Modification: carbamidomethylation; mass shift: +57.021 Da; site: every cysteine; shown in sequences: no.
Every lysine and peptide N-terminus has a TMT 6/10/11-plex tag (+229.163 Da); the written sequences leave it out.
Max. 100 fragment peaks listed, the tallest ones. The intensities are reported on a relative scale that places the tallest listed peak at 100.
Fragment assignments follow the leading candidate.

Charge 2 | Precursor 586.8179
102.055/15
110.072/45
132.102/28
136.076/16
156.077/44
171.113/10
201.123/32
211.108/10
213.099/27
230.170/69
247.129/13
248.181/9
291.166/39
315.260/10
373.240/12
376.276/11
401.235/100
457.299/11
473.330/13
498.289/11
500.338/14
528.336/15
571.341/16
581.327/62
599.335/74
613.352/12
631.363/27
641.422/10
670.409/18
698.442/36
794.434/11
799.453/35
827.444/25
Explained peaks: 132.102 -> y1 +L; 247.129 -> y2 +D; 401.235 -> b2 +GN; 498.289 -> b3 +P; 599.335 -> b4 +T; 827.444 -> b6 +VE; 581.327 -> b4-H2O; 373.240 -> a2; 571.341 -> a4; 799.453 -> a6; 102.055 -> E immonium; 230.170 -> whole tag
Shortlist: {"GNPTVEVDL": "confident, 99%"}
Chemical formula: C48[13C]4H86N11[15N]O18 | Matched intensity: 52% | Bond coverage: 6 of 8 | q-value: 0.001 | Peptide ends: one end was not made by the enzyme | Residues the ladder does not order: G1-N2, V5-E6

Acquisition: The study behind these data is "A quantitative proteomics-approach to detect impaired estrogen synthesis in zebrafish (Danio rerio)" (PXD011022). Species sampled: Danio rerio. Sample conditions: material: liver; time: 21 days exposure. Enzymatic digestion was performed using trypsin. Analysis was carried out on Q Exactive.